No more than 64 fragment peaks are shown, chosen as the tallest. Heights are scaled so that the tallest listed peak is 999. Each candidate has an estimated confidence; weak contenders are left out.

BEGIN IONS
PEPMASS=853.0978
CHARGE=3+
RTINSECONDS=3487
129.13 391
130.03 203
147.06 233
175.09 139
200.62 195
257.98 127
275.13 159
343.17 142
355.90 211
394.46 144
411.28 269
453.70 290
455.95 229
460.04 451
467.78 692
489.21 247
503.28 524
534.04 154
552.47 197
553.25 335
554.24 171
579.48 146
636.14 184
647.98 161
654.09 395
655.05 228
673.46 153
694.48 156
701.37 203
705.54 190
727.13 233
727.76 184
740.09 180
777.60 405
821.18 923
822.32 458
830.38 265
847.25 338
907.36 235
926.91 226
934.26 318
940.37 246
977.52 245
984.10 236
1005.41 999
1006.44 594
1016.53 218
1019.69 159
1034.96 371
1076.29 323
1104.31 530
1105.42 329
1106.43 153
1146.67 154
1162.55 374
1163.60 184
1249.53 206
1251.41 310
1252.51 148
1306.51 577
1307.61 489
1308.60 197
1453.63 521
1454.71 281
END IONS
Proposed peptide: NSRYDGQIAVFGSGFQEQLGKQK
Reliability: near certain, 99%
PTMs: none
Precursor error: -0.2 ppm
Intensity explained: 64%
Bonds covered: 14 of 22
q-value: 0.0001
Neutral mass: 2556.272 Da
Residues whose order the peaks leave open: N1-D5, G6-Q7, F15-Q16, Q18-L19, G20-K21
Ions assigned:
m/z 147.06: y1+
m/z 257.98: y2-NH3+
m/z 275.13: y2+
m/z 411.28: b7++ or y11-H2O+++
m/z 460.04: y4+
m/z 467.78: b8++
m/z 503.28: b9++
m/z 553.25: y9++ or b10++
m/z 579.48: y16+++
m/z 636.14: b5+
m/z 654.09: y12++
m/z 701.37: y6+
m/z 727.76: y13++
m/z 821.18: b7+
m/z 822.32: b7+ isotope
m/z 830.38: y7+
m/z 847.25: prec-H2O+++
m/z 934.26: b8+
m/z 940.37: y8-H2O+
m/z 1005.41: b9+
m/z 1006.44: b9+ isotope
m/z 1104.31: b10+
m/z 1105.42: y9+
m/z 1106.43: y9+ isotope
m/z 1162.55: y10+
m/z 1163.60: y10+ isotope
m/z 1249.53: y11+
m/z 1251.41: b11+
m/z 1252.51: b11+ isotope
m/z 1306.51: y12+
m/z 1307.61: y12+ isotope
m/z 1453.63: y13+
m/z 1454.71: y13+ isotope

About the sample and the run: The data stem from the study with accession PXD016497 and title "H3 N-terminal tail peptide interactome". organism=Xenopus laevis. The sample: material: egg extract; extract: biotinylated H3.3 N-terminal tail peptide pull-down, streptavidin beads. Protein digestion was performed with trypsin. Tandem mass spectra were obtained on Orbitrap Fusion by means of HCD fragmentation. MS2 resolution: low (0.5 m/z tolerance).